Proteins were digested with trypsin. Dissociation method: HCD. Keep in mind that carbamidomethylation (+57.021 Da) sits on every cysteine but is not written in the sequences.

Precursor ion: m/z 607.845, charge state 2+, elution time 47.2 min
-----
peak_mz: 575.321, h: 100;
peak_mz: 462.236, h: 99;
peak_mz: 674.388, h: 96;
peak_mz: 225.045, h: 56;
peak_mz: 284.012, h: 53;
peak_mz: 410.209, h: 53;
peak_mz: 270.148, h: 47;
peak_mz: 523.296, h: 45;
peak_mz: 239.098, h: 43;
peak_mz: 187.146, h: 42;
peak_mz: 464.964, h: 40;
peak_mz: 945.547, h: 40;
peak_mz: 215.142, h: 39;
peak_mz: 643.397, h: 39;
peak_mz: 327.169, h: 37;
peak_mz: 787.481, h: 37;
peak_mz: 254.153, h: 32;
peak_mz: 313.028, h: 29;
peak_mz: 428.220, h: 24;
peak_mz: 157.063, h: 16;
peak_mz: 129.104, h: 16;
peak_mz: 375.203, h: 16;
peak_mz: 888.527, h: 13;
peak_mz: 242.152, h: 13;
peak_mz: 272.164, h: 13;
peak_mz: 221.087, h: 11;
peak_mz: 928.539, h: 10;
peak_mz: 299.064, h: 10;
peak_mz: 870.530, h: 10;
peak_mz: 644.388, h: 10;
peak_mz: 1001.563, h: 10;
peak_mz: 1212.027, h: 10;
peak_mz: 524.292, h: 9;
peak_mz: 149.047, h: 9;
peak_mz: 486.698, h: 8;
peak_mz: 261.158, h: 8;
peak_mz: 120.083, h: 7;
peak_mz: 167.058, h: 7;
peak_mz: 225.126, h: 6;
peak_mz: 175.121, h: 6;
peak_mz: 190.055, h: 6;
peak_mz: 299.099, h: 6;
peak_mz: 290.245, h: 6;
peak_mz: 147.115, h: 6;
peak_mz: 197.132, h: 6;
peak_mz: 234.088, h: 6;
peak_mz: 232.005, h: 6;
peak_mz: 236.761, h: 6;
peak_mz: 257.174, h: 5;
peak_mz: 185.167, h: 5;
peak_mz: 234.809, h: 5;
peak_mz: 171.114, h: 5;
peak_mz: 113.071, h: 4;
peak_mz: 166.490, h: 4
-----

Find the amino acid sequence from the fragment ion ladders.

In neutral form, the 2+ precursor at m/z 607.845 has a mass of 1213.675 Da.

The y ladder begins at 19.018 (water plus a proton) and is read from the C-terminus:
y1 147.115: +128.097 = K
y2 261.158: +114.043 = N
y3 375.203: +114.045 = N
y4 462.236: +87.033 = S
y5 575.321: +113.085 = L/I
y6 674.388: +99.067 = V
y7 787.481: +113.093 = L/I
y8 888.527: +101.046 = T
y9 945.547: +57.020 = G
MH+ exceeds the last y ion by 269.14, corresponding to unidentified residues

b ions in order from the N-terminus, measured from a proton (1.007):
b1 157.063: +156.056 = N with the terminal +42.01
b2 270.148: +113.085 = L/I
b3 327.169: +57.021 = G
b4 428.220: +101.051 = T

The matched peptide reads [Acetyl]-NLGTLVLSNNK and has a calculated mass of 1213.667 Da. Telling L from I takes more than these masses.

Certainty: 0.99
Fragment matches:
* 147.12 = y1
* 261.16 = y2
* 375.20 = y3
* 462.24 = y4
* 575.32 = y5
* 674.39 = y6
* 787.48 = y7
* 888.53 = y8
* 945.55 = y9
* 157.06 = b1
* 270.15 = b2
* 327.17 = b3
* 428.22 = b4
* 129.10 = y1-H2O
* 410.21 = b4-H2O
* 523.30 = b5-H2O
* 242.15 = a2
* 171.11 = LG internal
* 187.15 = TL-CO internal
* 197.13 = TL-H2O internal
* 215.14 = TL internal
* 254.15 = LGT-H2O internal
* 272.16 = LGT internal